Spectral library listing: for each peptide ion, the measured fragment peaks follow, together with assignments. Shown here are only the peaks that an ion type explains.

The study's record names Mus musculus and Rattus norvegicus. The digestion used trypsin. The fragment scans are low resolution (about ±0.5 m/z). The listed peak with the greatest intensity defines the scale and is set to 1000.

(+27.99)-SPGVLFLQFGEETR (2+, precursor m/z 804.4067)
1433.9, 186 b13
1332.8, 135 b12
1239.8, 362 y10
1203.7, 118 b11
1126.6, 605 y9
1074.7, 346 b10
1017.6, 653 b9
979.7, 712 y8
870.6, 111 b8
867.4, 77 y7 13C
866.5, 980 y7
746.9, 280 y13++
742.5, 760 b7
738.4, 1000 y6
629.4, 676 b6
611.4, 114 b6-H2O
591.3, 780 y5
573.4, 116 y5-H2O
534.3, 399 y4
482.4, 350 b5
464.4, 77 b5-H2O
405.3, 137 y3
369.1, 244 b4
276.2, 118 y2
270.2, 104 b3
ID confidence: 90%